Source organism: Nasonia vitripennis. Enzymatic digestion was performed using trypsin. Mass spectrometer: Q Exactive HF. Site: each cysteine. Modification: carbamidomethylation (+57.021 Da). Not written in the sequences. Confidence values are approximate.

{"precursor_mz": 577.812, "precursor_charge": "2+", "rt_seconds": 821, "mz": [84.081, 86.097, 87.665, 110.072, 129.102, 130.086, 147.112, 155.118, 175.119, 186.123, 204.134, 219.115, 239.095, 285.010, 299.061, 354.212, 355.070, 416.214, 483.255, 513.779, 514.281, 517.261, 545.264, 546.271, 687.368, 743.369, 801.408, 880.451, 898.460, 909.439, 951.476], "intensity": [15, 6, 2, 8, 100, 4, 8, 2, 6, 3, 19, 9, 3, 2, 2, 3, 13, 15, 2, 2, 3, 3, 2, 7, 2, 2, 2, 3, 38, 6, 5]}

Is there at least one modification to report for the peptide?
No modification to report.

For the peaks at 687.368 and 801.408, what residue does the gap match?
The gap comes to 114.040. The residue that fits is asparagine (N), residue mass 114.043.

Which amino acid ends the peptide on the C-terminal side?
Lysine, symbol K.

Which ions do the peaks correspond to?
147.112 [y1] | 204.134 [y2] | 416.214 [y4] | 517.261 [y5] | 687.368 [y7] | 801.408 [y8] | 898.460 [y9] | 513.779 [y10^2] | 354.212 [b4] | 951.476 [b10] | 129.102 [y1-H2O] | 130.086 [y1-NH3] | 186.123 [y2-H2O] | 880.451 [y9-H2O] | 483.255 [internal-PNGLT] | 84.081 [Imm-K-NH3] | 86.097 [Imm-L/I]

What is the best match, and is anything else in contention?
#1 GAKPNGLTPDGK (99%)

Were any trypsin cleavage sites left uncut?
No.

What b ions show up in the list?
b4 and b10.